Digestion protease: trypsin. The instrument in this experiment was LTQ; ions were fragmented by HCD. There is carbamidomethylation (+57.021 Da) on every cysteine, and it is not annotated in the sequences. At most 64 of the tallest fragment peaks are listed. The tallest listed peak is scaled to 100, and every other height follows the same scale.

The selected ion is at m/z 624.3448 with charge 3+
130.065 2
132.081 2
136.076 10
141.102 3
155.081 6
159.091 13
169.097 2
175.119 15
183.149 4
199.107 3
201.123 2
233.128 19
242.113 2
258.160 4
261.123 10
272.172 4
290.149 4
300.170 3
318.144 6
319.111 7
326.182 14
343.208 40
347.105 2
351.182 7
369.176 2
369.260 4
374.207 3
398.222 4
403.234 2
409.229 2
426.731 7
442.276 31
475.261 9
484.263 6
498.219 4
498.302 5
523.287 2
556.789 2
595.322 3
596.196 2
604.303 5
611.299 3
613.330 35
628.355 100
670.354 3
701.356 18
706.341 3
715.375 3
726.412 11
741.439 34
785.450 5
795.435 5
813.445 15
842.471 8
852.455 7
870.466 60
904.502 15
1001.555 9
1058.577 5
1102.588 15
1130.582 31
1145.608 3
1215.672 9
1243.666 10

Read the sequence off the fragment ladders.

Precursor record: m/z 624.3448 | charge 3+ | neutral mass 1870.013 Da.

y series (read from the C-terminus; start 19.018, water plus a proton):
y1 175.119: +156.101 = R
y3 343.208: +168.089 = a gap, perhaps A + P
y4 442.276: +99.068 = V
y5 628.355: +186.079 = W
y6 741.439: +113.084 = L/I
y7 904.502: +163.063 = Y
y8 1001.555: +97.053 = P
y9 1058.577: +57.022 = G
y10 1145.608: +87.031 = S
The whole peptide (MH+) lies 725.41 above the last y ion, matching an unassigned stretch

Beginning at a proton (1.007), read the b ions from the N-terminus:
b(n) 369.260: +368.253 = an unassigned stretch
b(n) 498.302: +129.042 = E
b(n) 613.330: +115.028 = D
b(n) 726.412: +113.082 = L/I
b(n) 813.445: +87.033 = S
b(n) 870.466: +57.021 = G
b(n) 1130.582: +260.116 = a gap, perhaps L/I + M(+15.99), or P + Y
b(n) 1243.666: +113.084 = L/I

Result: [368.253 Da]EDLSGPYLWV[168.089 Da]R, incomplete where a mass is shown. Mass does not tell L from I, so L stands for either.

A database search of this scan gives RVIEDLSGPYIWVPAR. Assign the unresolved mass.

Gap 368.253 -> RVI (368.254)
Gap 168.089 -> PA (168.090)
Peptide mass: 1870.010 Da (calculated).

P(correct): 0.99
Peaks accounted for:
628.36 → y5
870.47 → b8
343.21 → y3
613.33 → b5
741.44 → y6
1130.58 → b10
442.28 → y4
233.13 → int. PY-CO
175.12 → y1
813.45 → b7
904.50 → y7
1102.59 → a10
326.18 → y3-NH3
159.09 → Imm-W
726.41 → b6
1243.67 → b11
136.08 → Imm-Y
261.12 → int. PY
1001.56 → y8
475.26 → b9-H2O²⁺
1215.67 → a11
842.47 → a8
426.73 → b8-H2O²⁺
852.46 → b8-H2O
318.14 → int. GPY
484.26 → b9²⁺
155.08 → int. GP
795.44 → b7-H2O
785.45 → a7
498.30 → b4
1058.58 → y9
398.22 → b7-H2O²⁺
369.26 → b3
715.38 → b12²⁺
141.10 → int. PA-CO
300.17 → int. IW
1145.61 → y10
374.21 → int. PYI
595.32 → b5-H2O
169.10 → int. PA
242.11 → int. SGP
556.79 → b10-H2O²⁺
201.12 → int. LS